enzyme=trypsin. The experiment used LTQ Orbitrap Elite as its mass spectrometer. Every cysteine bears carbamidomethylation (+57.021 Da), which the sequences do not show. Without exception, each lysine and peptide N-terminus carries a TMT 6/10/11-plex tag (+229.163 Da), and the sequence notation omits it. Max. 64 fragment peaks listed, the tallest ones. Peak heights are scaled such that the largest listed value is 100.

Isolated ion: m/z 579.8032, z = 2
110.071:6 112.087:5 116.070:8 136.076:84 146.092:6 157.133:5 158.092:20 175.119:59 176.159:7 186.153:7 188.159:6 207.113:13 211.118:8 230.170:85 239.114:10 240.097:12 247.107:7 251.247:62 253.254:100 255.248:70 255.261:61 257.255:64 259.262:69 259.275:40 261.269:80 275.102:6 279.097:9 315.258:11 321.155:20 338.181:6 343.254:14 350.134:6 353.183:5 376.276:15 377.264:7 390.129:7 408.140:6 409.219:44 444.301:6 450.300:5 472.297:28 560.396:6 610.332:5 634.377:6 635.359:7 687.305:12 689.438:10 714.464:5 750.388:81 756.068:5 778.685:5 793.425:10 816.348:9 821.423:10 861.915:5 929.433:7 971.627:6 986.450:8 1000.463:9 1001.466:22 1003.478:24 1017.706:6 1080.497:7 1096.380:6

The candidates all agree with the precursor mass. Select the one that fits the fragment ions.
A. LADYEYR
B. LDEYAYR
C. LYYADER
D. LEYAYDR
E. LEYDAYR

Selected: E, LEYDAYR. Matched b and y ions per candidate: 5 for A, 7 for B, 3 for C, 6 for D and 10 for E.

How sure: 99%
What each peak is: y(1) at 175.119 | y(2) at 338.181 | y(3) at 409.219 | y(5) at 687.305 | y(6) at 816.348 | b(1) at 343.254 | b(2) at 472.297 | b(3) at 635.359 | b(4) at 750.388 | b(5) at 821.423 | y(1)-NH3 at 158.092 | y(2)-NH3 at 321.155 | a(1) at 315.258 | a(2) at 444.301 | a(5) at 793.425 | int YDA at 350.134 | int EYD-H2O at 390.129 | int EYD at 408.140 | R-NH3 immonium at 112.087 | Y immonium at 136.076 | tag ion at 230.170